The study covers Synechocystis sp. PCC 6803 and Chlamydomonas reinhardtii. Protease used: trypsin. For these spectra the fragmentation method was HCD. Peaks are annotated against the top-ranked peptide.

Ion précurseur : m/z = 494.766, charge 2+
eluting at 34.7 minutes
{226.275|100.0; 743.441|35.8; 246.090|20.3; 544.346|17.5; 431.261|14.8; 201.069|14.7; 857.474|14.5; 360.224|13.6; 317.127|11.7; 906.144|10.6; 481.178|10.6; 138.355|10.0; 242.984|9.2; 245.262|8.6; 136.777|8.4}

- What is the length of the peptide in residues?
  10 residues long.

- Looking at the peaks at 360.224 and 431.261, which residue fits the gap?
  They sit 71.037 apart, and that matches alanine (A) (residue mass 71.037).

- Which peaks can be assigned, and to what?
  y4: 360.224
y5 +A: 431.261
y6 +L: 544.346
y8 +AQ: 743.441
b2 +MN: 246.090
b3 +A: 317.127

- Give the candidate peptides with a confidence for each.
  MNAQLAGGVK
Chance of being right: 99%